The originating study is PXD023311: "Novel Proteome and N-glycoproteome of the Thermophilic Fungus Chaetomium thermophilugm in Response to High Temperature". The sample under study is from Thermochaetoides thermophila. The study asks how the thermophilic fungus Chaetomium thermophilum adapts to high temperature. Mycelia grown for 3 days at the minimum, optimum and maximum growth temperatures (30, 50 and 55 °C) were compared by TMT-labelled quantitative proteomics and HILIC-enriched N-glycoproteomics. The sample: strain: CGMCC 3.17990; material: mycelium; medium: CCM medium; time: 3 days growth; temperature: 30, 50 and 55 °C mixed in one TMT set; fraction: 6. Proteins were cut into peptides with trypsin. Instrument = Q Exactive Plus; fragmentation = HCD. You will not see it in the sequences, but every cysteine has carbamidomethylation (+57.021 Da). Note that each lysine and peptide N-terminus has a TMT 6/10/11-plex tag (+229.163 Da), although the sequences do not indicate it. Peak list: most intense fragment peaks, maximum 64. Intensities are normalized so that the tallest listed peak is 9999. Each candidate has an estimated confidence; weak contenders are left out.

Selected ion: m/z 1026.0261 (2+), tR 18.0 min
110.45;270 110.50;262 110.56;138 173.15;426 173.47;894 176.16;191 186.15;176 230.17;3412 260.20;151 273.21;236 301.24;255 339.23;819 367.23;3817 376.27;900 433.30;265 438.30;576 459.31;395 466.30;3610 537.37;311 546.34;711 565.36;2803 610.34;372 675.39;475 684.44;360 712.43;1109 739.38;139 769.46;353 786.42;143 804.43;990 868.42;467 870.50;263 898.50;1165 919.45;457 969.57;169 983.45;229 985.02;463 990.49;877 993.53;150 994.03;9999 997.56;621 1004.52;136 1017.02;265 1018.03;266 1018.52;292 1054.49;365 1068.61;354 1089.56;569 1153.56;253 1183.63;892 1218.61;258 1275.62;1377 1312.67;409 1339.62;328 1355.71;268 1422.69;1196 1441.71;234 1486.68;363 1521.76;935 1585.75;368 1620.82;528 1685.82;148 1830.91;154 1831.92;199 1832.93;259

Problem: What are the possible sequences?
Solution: HVVFGEVADEESM[+15.9949]K
Certainty: 0.99
Other possibilities: n/a

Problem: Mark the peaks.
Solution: 230.17 = cleaved tag; 339.23 = a1; 367.23 = b1; 376.27 = y1; 438.30 = a2; 459.31 = y2-CH4SO; 466.30 = b2; 537.37 = a3; 546.34 = y3-CH4SO; 565.36 = b3; 610.34 = y3; 675.39 = y4-CH4SO; 684.44 = a4; 712.43 = b4; 739.38 = y4; 769.46 = b5; 804.43 = y5-CH4SO; 868.42 = y5; 870.50 = a6; 898.50 = b6; 919.45 = y6-CH4SO; 969.57 = a7; 983.45 = y6; 990.49 = y7-CH4SO; 994.03 = prec-CH4SO++; 997.56 = b7; 1017.02 = prec-H2O++; 1054.49 = y7; 1068.61 = b8; 1089.56 = y8-CH4SO; 1153.56 = y8; 1183.63 = b9; 1275.62 = y10-CH4SO; 1312.67 = b10; 1339.62 = y10; 1422.69 = y11-CH4SO; 1441.71 = b11; 1486.68 = y11; 1521.76 = y12-CH4SO; 1585.75 = y12; 1620.82 = y13-CH4SO

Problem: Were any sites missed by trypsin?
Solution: None present.

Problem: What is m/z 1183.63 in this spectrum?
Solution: m/z 1183.63 is b9: the first 9 residues (HVVFGEVAD), charge 1+.

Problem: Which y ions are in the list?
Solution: y1, y3, y4, y5, y6, y7, y8, y10, y11 and y12.